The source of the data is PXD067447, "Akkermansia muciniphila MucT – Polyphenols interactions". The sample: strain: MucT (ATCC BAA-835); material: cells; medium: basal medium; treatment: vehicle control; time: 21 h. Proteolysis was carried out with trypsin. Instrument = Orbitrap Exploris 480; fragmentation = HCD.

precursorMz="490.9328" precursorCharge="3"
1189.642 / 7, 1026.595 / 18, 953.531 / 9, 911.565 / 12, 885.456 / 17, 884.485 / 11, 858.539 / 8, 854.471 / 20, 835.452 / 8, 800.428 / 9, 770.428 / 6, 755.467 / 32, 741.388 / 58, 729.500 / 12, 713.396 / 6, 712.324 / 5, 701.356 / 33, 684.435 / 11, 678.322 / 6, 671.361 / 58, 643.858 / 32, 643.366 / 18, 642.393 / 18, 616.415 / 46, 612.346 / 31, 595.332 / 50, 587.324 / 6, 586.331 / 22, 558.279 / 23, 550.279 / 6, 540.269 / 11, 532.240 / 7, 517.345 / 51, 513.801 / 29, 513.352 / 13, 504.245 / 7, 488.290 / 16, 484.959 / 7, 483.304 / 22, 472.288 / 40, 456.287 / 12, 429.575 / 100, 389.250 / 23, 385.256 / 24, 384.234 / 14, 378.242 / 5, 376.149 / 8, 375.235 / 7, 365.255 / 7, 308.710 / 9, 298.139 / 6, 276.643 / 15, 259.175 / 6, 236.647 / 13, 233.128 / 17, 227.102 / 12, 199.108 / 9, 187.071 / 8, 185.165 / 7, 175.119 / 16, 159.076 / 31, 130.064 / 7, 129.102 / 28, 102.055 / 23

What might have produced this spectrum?
RQWSLVDNPSLR (prob. 99%)

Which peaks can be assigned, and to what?
m/z 671.361: b5
m/z 472.288: y4
m/z 701.356: y6
m/z 558.279: b4
m/z 586.331: y5
m/z 643.366: a5
m/z 885.456: b7
m/z 175.119: y1
m/z 236.647: y4 2+
m/z 540.269: b4-H2O
m/z 800.428: y7
m/z 375.235: y3
m/z 770.428: b6
Likely co-fragmented peptide: RGVAVEEIVKLTR, 3+, precursor 490.63. Ions: b4 384.234, y3 389.250, b5 483.304, y4 517.345, b6 612.346, y5 616.415, y6 729.500, b7 741.388, b8 854.471, y7 858.539